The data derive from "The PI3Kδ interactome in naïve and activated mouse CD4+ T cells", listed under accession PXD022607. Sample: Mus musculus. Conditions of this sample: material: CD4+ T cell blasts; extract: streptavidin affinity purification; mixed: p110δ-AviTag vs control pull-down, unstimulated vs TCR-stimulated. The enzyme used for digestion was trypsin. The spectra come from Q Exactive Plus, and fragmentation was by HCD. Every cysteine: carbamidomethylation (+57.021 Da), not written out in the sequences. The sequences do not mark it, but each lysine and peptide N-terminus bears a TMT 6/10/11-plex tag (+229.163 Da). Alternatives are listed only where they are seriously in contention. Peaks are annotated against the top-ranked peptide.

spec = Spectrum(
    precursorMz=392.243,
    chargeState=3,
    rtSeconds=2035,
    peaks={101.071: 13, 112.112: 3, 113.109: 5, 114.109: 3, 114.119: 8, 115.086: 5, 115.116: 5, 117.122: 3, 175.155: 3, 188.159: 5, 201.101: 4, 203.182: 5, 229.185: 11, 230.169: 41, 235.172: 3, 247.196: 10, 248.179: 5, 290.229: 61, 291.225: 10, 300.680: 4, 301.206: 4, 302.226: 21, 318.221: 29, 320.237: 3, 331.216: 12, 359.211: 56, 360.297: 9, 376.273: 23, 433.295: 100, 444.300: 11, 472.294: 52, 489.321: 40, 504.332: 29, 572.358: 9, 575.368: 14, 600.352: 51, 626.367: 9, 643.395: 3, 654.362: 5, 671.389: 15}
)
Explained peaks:
- 376.273: y1+
- 433.295: y2+
- 504.332: y3+
- 575.368: y4+
- 359.211: b1+
- 472.294: b2+
- 600.352: b3+
- 671.389: b4+
- 654.362: b4-NH3+
- 331.216: a1+
- 444.300: a2+
- 572.358: a3+
- 643.395: a4+
- 101.071: immonium Q
- 230.169: intact tag
Likeliest peptide: ELQAAGK (0.99)
Modifications: only the fixed ones | Calculated mass: 1173.7123 Da | Share of listed intensity explained: 62% | Backbone bonds with an ion: 6 of 6